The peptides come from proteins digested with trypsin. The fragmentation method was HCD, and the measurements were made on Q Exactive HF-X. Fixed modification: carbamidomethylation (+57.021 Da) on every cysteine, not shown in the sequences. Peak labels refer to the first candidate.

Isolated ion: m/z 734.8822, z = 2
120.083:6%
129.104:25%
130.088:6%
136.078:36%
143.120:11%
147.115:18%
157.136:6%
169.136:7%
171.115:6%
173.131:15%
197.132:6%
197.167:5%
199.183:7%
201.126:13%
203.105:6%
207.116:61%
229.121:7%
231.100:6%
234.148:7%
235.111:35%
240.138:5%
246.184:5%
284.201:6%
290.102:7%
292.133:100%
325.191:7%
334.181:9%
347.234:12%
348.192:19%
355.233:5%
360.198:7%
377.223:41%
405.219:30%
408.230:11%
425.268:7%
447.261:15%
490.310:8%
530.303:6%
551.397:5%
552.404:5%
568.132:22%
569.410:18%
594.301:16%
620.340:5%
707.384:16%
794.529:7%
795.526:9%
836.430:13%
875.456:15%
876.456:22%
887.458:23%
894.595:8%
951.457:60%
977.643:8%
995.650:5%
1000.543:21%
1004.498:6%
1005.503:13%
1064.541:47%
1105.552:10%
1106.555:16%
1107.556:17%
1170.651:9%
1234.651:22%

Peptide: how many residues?
13 residues.

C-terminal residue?
It is lysine (K).

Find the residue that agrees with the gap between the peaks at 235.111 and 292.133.
Difference 57.022, in line with glycine (G) (residue mass 57.021).

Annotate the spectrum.
mz,ion
292.13,b3
207.12,a2
951.46,y8
1064.54,y9
377.22,a4
136.08,imm Y
235.11,b2
405.22,b4
129.10,y1-H2O
887.46,y8-CH4SO
1234.65,y11
1000.54,y9-CH4SO
348.19,y3
147.12,y1
594.30,y5
707.38,y6
875.46,b8
447.26,y4
201.13,internal-ID-CO
836.43,y7
143.12,internal-GL-CO
1170.65,y11-CH4SO
334.18,internal-YGL
234.15,y2
360.20,internal-IM(+15.99)V
229.12,internal-ID
530.30,y5-CH4SO
1004.50,b9-H2O
171.12,internal-GL
130.09,y1-NH3
284.20,internal-GLI

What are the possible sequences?
AYGLIDEIM(+15.99)VNSK, 0.99

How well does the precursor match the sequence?
Error +14.9 ppm vs. calculated m/z 734.8712.

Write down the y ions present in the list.
y1, y2, y3, y4, y5, y6, y7, y8, y9 and y11.

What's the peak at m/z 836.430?
At m/z 836.430 the ion is y7, which denotes the last 7 residues (EIMVNSK), charge 1+.